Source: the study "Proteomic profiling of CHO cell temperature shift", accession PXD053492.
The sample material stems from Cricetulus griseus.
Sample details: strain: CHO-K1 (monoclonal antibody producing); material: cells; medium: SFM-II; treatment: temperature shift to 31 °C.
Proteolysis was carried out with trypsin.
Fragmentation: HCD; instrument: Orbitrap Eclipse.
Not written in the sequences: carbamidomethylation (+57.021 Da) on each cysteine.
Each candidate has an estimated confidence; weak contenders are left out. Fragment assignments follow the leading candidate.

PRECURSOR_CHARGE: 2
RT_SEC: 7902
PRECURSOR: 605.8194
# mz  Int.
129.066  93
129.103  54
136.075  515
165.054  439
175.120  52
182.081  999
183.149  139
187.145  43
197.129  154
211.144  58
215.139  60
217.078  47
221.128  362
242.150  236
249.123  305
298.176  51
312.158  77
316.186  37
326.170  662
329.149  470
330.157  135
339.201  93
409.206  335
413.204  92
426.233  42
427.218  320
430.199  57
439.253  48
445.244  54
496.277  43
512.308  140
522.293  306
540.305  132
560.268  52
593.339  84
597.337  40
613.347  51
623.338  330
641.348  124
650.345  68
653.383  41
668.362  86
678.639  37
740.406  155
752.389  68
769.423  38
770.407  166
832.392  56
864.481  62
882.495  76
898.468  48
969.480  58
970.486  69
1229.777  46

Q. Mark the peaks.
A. 129.066 -> b2+, 136.075 -> imm(Y), 182.081 -> y1+, 242.150 -> b3+, 298.176 -> internal-TIT-H2O, 316.186 -> internal-TIT, 326.170 -> internal-PLD, 329.149 -> y2+, 339.201 -> b4+, 427.218 -> internal-PLDT, 430.199 -> y3+, 439.253 -> internal-LPLD, 540.305 -> internal-PLDTI, 641.348 -> internal-PLDTIT, 650.345 -> b7-H2O+, 668.362 -> b7+, 864.481 -> b9-H2O+, 882.495 -> b9+, 969.480 -> y8+, 970.486 -> y8+ M+1

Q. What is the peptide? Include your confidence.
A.
1. GALPLDTITFY 0.99

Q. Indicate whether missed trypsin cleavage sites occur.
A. It has none.